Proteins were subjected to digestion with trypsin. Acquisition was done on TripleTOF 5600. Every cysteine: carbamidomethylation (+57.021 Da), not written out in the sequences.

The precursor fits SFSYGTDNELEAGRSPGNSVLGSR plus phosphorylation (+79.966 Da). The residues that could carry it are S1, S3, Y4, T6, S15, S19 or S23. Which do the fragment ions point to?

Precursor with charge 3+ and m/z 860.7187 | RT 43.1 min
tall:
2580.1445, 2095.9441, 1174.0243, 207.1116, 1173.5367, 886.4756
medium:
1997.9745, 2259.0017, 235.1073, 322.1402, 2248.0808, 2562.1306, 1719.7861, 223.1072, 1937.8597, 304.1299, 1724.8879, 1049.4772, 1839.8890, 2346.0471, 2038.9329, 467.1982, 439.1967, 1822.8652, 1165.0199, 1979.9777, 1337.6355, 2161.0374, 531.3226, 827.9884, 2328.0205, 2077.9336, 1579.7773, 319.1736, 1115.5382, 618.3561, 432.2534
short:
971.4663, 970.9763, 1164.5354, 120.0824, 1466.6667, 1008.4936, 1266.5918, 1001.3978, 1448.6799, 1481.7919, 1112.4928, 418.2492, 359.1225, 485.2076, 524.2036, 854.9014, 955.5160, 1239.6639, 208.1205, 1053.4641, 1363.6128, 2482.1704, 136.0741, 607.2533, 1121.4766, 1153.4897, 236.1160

S15 carries the modification: SFSYGTDNELEAGRS[+79.9663]PGNSVLGSR. y6 at 618.3561 and y9 at 886.4756 can be matched with the modification on S15, but not with it on S19. Agreement with y3 at 319.1736, y5 at 531.3226 and y9 at 886.4756 is found for S15 but not for S23. S15 accounts for y13 at 1337.6355, y17 at 1822.8652 and y18 at 1937.8597, which T6 cannot do.

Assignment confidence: 99%
Annotated peaks: {"120.0824": "immonium F", "136.0741": "immonium Y", "207.1116": "a2", "208.1205": "y4-NH3 2+", "235.1073": "b2", "304.1299": "b3-H2O", "319.1736": "y3", "322.1402": "b3", "359.1225": "int(DNE)", "432.2534": "y4", "467.1982": "b4-H2O", "485.2076": "b4", "524.2036": "b5-H2O", "531.3226": "y5", "618.3561": "y6", "854.9014": "y16 2+", "886.4756": "y9", "970.9763": "y19-H3PO4 2+", "1001.3978": "b9", "1053.4641": "y10", "1121.4766": "y21-NH3 2+", "1164.5354": "y22-H2O 2+", "1165.0199": "y22-NH3 2+", "1173.5367": "y22 2+", "1239.6639": "y13-H3PO4", "1266.5918": "y12", "1337.6355": "y13", "1448.6799": "y14-H2O", "1466.6667": "y14", "1481.7919": "y15-H3PO4", "1579.7773": "y15", "1724.8879": "y17-H3PO4", "1822.8652": "y17", "1839.8890": "y18-H3PO4", "1937.8597": "y18", "1997.9745": "y20-H3PO4", "2038.9329": "y19", "2077.9336": "y20-H2O", "2095.9441": "y20", "2161.0374": "y21-H3PO4", "2248.0808": "y22-H3PO4", "2259.0017": "y21", "2328.0205": "y22-H2O", "2346.0471": "y22", "2580.1445": "precursor"}